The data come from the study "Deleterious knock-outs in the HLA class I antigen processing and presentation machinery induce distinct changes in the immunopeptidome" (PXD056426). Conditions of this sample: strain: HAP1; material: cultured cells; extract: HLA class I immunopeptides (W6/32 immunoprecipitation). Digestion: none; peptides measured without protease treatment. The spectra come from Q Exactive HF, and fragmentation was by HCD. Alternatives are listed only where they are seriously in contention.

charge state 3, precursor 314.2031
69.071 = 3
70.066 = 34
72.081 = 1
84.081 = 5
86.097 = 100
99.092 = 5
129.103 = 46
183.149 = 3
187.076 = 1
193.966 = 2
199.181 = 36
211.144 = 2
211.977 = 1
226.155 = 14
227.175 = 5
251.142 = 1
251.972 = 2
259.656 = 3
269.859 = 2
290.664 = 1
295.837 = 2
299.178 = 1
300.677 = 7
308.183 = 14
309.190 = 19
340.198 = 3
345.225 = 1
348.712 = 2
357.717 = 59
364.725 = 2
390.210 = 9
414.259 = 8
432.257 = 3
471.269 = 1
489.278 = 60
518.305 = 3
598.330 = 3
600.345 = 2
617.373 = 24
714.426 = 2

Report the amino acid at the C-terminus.
Valine, V.

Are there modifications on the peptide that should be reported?
No, there is none to report.

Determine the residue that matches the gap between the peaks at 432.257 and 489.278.
Observed difference: 57.021. Matching residue: glycine (G). Residue mass: 57.021.

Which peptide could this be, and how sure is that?
#1 ILPKGSARV: 99%

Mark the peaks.
86.097 L/I immonium, 489.278 y5, 357.717 y7²⁺, 199.181 a2, 70.066 P immonium, 617.373 y6, 309.190 y6²⁺, 226.155 PK internal, 414.259 y8²⁺, 300.677 y6-NH3²⁺, 227.175 b2, 84.081 K-NH3 immonium, 183.149 LP-CO internal, 432.257 y4, 714.426 y7, 348.712 y7-H2O²⁺, 211.144 LP internal, 600.345 y6-NH3, 345.225 y3, 72.081 V immonium, 471.269 y5-H2O

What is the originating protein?
E1A-binding protein p400 (EP400, Q96L91), residues 1067 to 1075.

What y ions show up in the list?
y3, y4, y5, y6, y7 and y8.

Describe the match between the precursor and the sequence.
Referenced to the computed m/z of 314.2028, the error is +1.0 ppm.

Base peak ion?
The signal at m/z 86.097 corresponds to L/I immonium, namely the immonium ion of leucine or isoleucine.